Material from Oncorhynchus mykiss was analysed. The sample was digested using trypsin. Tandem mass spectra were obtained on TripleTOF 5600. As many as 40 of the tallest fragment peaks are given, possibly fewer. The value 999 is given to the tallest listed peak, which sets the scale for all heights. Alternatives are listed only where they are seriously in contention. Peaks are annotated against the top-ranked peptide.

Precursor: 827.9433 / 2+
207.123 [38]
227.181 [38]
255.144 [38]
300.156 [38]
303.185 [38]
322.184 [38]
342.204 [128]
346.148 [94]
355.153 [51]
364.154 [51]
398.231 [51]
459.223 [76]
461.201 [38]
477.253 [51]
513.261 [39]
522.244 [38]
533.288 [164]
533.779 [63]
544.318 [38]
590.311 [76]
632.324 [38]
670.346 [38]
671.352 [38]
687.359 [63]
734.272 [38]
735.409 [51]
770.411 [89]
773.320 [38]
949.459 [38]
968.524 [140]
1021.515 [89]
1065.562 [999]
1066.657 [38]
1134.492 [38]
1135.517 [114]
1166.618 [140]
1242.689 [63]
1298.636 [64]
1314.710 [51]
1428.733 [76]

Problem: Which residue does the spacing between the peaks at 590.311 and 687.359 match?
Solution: A residue mass of 97.053, that of proline (P), matches the observed gap of 97.048.

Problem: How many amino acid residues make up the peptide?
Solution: Residue count: 14.

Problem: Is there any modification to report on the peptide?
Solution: None to report.

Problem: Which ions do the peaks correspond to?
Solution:
* 544.318 = y4
* 770.411 = y6 +PE
* 968.524 = y8 +PT
* 1065.562 = y9 +P
* 533.288 = y9++
* 1166.618 = y10 +T
* 1428.733 = y12 +DF
* 342.204 = b3 +IID
* 590.311 = b5 +FT
* 687.359 = b6 +P
* 461.201 = internal-DFTP

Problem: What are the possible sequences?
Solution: IIDFTPPTPEQIQR (99%)